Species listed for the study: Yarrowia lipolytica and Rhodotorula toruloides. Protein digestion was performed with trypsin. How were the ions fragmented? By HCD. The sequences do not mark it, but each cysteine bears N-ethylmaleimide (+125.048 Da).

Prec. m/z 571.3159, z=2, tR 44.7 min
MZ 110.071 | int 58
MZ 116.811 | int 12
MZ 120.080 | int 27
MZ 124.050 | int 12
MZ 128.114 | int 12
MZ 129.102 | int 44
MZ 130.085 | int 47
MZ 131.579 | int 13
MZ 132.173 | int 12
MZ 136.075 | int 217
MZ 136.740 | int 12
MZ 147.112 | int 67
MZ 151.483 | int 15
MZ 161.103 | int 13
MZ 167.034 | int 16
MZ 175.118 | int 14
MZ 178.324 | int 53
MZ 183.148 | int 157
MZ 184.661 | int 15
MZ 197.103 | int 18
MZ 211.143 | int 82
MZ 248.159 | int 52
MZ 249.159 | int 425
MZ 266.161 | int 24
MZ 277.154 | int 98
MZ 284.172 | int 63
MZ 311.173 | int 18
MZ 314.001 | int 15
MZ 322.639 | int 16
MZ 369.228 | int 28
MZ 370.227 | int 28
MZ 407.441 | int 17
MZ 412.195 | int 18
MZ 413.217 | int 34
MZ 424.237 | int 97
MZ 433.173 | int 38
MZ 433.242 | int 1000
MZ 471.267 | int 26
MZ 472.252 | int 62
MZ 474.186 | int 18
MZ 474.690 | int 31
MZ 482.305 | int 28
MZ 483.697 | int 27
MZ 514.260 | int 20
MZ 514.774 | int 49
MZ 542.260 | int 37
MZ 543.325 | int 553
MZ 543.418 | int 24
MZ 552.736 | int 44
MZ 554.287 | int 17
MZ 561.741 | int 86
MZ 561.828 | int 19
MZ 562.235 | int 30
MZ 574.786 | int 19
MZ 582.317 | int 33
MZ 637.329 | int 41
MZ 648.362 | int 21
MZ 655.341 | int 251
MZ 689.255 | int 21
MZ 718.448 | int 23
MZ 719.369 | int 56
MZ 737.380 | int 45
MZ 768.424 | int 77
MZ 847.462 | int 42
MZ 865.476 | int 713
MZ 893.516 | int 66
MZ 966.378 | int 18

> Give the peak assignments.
{"y1 +K": 147.11, "y2 +H": 284.17, "y3 +E": 413.22, "y4 +E": 542.26, "y5 +L": 655.34, "y6 +I": 768.42, "y7 +P": 865.48, "y7++": 433.24, "y8++ +Y": 514.77, "b2 +LY": 277.15, "y1-H2O": 129.10, "y1-NH3": 130.09, "y2-H2O": 266.16, "y5-H2O": 637.33, "y7-H2O": 847.46, "y7-H2O++": 424.24, "a2": 249.16, "int(PI-CO)": 183.15, "int(PI)": 211.14, "int(PILEE)": 582.32, "int(PILEEH)": 719.37, "H immonium": 110.07, "Y immonium": 136.08}

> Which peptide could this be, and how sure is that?
  LYPILEEHK (99%)

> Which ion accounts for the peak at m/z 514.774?
At m/z 514.774: y8++, corresponding to the last 8 residues (YPILEEHK), charge 2+.

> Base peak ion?
That's y7++ at m/z 433.242, in other words the last 7 residues (PILEEHK), charge 2+.

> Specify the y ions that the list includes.
y1, y2, y3, y4, y5, y6, y7 and y8.

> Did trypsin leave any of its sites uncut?
There are none.